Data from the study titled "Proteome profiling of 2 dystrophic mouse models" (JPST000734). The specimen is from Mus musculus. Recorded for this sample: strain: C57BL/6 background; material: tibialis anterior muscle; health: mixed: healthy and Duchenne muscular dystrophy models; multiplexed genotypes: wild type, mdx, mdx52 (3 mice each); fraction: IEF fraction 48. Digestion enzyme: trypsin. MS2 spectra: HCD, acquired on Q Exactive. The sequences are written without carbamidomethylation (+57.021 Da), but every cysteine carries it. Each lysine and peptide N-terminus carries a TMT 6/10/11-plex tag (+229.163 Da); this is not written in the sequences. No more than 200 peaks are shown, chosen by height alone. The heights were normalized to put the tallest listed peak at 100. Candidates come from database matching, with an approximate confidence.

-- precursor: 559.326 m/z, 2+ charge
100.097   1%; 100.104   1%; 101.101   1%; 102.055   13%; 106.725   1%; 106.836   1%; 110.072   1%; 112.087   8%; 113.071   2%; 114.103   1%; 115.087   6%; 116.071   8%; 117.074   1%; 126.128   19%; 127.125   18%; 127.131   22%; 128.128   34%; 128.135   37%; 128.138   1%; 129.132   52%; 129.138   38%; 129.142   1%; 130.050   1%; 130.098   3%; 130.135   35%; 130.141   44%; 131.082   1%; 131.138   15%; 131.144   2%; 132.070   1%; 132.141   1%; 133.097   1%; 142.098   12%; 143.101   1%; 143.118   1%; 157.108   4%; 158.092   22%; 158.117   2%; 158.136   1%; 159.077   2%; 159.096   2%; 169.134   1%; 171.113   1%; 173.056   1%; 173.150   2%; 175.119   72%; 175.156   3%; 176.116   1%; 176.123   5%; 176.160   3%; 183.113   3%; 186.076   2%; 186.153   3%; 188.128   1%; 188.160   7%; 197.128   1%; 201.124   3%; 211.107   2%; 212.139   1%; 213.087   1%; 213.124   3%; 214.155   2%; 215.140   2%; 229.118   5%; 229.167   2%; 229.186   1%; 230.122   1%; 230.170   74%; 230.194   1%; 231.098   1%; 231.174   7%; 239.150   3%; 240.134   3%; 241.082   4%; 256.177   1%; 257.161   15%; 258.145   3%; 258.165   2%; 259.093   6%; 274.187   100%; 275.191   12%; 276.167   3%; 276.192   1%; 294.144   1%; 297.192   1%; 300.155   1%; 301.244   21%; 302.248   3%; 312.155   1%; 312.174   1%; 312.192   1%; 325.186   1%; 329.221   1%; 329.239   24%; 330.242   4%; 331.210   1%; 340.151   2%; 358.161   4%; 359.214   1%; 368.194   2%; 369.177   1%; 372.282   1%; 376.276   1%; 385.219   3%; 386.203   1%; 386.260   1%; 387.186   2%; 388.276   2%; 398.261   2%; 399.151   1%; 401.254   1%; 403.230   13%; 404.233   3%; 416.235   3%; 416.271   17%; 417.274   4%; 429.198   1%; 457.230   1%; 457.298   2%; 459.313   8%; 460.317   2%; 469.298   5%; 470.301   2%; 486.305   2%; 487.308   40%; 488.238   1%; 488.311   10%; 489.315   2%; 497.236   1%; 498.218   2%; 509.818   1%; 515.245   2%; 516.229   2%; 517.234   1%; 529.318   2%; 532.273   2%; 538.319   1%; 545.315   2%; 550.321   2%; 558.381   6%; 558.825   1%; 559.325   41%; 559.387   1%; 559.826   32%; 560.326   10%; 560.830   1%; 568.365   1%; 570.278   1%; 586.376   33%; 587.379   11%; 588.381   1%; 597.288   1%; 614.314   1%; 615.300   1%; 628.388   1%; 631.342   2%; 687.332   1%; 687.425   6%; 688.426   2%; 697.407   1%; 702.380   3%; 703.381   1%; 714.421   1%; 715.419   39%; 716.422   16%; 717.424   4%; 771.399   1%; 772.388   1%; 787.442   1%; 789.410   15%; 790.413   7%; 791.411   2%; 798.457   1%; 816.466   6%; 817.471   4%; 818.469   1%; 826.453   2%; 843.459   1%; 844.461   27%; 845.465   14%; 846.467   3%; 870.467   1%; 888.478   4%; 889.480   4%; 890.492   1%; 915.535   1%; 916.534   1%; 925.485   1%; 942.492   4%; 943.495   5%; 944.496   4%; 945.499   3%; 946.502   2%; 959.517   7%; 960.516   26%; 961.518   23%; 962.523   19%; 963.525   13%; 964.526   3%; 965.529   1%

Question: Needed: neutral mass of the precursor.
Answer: With 1.00728 as the proton mass, (m/z − 1.00728) × 2 = 1116.637 Da.

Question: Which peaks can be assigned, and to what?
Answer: 175.119 y1, 274.187 y2, 403.230 y3, 532.273 y4, 631.342 y5, 702.380 y6, 789.410 y7, 329.239 b1, 416.271 b2, 487.308 b3, 586.376 b4, 715.419 b5, 844.461 b6, 157.108 y1-H2O, 158.092 y1-NH3, 256.177 y2-H2O, 257.161 y2-NH3, 385.219 y3-H2O, 386.203 y3-NH3, 515.245 y4-NH3, 614.314 y5-NH3, 771.399 y7-H2O, 772.388 y7-NH3, 398.261 b2-H2O, 469.298 b3-H2O, 568.365 b4-H2O, 697.407 b5-H2O, 826.453 b6-H2O, 301.244 a1, 388.276 a2, 459.313 a3, 558.381 a4, 687.425 a5, 816.466 a6, 550.321 precursor-H2O^2+, 559.325 precursor^2+, 131.082 int. SA-CO, 143.118 int. AV-CO, 159.077 int. SA, 171.113 int. AV, 201.124 int. VE-CO, 211.107 int. VE-H2O, 229.118 int. VE, 231.098 int. EE-CO, 240.134 int. SAV-H2O, 241.082 int. EE-H2O, 258.145 int. SAV, 259.093 int. EE, 300.155 int. AVE, 340.151 int. VEE-H2O, 358.161 int. VEE, 387.186 int. SAVE, 429.198 int. AVEE, 457.230 int. VEEV, 102.055 imm E, 112.087 imm R-NH3, 230.170 intact tag, 126.128 reporter ion, 127.125 reporter ion, 127.131 reporter ion, 128.128 reporter ion, 128.135 reporter ion, 128.138 reporter ion, 129.132 reporter ion, 129.138 reporter ion, 129.142 reporter ion, 130.135 reporter ion, 130.141 reporter ion, 131.138 reporter ion, 131.144 reporter ion, 132.141 reporter ion M+1, 176.123 y1 M+1, 230.122 int. VE M+1, 231.174 intact tag M+1, 258.165 y2-NH3 M+1, 275.191 y2 M+1, 276.192 y2 M+2, 302.248 a1 M+1, 330.242 b1 M+1, 404.233 y3 M+1, 417.274 b2 M+1, 460.317 a3 M+1, 470.301 b3-H2O M+1, 488.311 b3 M+1, 489.315 b3 M+2, 559.387 a4 M+1, 559.826 precursor^2+ M+1, 560.326 precursor^2+ M+2, 560.830 precursor^2+ M+3, 587.379 b4 M+1, 588.381 b4 M+2, 688.426 a5 M+1, 703.381 y6 M+1, 716.422 b5 M+1, 717.424 b5 M+2, 790.413 y7 M+1, 791.411 y7 M+2, 817.471 a6 M+1, 818.469 a6 M+2, 845.465 b6 M+1, 846.467 b6 M+2

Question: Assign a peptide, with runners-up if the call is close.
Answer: {"VSAVEEVR": "high, 99%"}